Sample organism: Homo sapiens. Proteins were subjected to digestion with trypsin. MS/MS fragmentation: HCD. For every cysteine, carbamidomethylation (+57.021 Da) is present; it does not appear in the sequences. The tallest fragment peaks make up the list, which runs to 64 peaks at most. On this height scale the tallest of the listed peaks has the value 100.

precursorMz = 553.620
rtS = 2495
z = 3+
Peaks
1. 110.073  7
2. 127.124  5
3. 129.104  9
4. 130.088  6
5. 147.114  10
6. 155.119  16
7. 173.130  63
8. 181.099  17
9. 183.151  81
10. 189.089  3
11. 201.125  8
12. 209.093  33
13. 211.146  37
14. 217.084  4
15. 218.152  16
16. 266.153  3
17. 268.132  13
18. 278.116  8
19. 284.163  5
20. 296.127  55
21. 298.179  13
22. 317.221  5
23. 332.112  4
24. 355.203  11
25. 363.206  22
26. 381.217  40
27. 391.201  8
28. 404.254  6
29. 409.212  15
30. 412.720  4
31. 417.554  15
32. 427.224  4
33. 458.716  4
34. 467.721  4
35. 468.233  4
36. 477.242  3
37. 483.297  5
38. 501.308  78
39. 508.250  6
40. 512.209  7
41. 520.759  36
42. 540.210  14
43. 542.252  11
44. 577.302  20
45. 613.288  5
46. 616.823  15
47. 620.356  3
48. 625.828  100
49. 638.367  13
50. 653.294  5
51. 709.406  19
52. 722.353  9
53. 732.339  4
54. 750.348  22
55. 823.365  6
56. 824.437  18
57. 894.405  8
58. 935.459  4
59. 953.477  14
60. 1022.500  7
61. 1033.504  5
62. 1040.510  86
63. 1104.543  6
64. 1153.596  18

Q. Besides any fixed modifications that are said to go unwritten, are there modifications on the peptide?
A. Yes (cyclisation to pyroglutamate on the N-terminus).

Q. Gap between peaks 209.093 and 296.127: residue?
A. That is a gap of 87.034, so it matches serine (S) (residue mass 87.032).

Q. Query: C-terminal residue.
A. K = lysine.

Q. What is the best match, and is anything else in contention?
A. {"[Gln->pyro-Glu]-QPSLPLSEDAHPSVAK": "99%"}

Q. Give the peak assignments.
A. 110.073 -> H immonium, 129.104 -> y1-H2O, 130.088 -> y1-NH3, 147.114 -> y1, 181.099 -> a2, 183.151 -> internal-LP-CO, 189.089 -> internal-SE-CO, 201.125 -> y2-NH3, 209.093 -> b2, 211.146 -> internal-LP, 217.084 -> internal-SE, 218.152 -> y2, 266.153 -> internal-PSV-H2O, 268.132 -> a3, 278.116 -> b3-H2O, 284.163 -> internal-PSV, 296.127 -> b3, 298.179 -> internal-PSL, 317.221 -> y3, 332.112 -> internal-SED, 355.203 -> y7^2, 381.217 -> a4, 391.201 -> b4-H2O, 404.254 -> y4, 409.212 -> b4, 412.720 -> y8^2, 427.224 -> internal-PLSE, 468.233 -> y9-H2O^2, 477.242 -> y9^2, 483.297 -> y5-H2O, 501.308 -> y5, 520.759 -> y10^2, 542.252 -> internal-PLSED, 577.302 -> y11^2, 613.288 -> internal-PLSEDA, 616.823 -> y12-H2O^2, 620.356 -> y6-H2O, 625.828 -> y12^2, 638.367 -> y6, 709.406 -> y7, 824.437 -> y8, 935.459 -> y9-H2O, 953.477 -> y9, 1022.500 -> y10-H2O, 1040.510 -> y10, 1153.596 -> y11